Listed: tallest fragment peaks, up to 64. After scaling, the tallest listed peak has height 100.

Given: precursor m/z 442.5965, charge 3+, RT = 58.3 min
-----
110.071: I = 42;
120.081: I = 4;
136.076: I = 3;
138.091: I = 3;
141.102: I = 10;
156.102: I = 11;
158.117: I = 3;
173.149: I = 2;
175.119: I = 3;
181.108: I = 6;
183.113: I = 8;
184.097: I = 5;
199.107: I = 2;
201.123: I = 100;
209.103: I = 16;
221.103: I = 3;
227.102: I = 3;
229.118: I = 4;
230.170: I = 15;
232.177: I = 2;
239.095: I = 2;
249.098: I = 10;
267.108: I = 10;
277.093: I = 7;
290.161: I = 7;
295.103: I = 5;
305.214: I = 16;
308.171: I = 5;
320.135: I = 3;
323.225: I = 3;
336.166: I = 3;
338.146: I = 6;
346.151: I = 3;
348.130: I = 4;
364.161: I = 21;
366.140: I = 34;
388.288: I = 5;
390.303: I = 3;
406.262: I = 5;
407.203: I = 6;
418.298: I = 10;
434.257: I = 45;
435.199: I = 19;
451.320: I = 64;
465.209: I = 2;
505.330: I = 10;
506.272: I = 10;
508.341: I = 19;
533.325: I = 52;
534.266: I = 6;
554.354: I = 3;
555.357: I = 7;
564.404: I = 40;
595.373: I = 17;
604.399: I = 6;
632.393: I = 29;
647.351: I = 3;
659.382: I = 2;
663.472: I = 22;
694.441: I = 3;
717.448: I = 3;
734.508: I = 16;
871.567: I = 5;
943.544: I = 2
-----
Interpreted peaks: 110.07 -> imm. H; 201.12 -> a2; 229.12 -> b2; 305.21 -> tag ion; 308.17 -> internal HAV; 320.14 -> internal EHA-H2O; 338.15 -> internal EHA; 346.15 -> internal PEH-H2O; 364.16 -> internal PEH; 435.20 -> internal PEHA; 451.32 -> y1; 534.27 -> internal PEHAV; 564.40 -> y2; 647.35 -> internal PEHAVL; 663.47 -> y3; 734.51 -> y4; 871.57 -> y5
Peptide call: DLPEHAVLK[TMTpro] (confidence 99%)
Mass error: +0.1 ppm
Backbone bonds with an ion: 6 of 8
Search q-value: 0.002
Organism: Mus musculus
Neutral mass: 1324.768 Da

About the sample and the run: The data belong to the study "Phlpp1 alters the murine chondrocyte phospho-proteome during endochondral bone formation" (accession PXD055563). Species: Mus musculus. Sample details: material: chondrocytes; extract: total protein (unenriched); fraction: 05. Protease used: trypsin. Spectra from Orbitrap Fusion Lumos.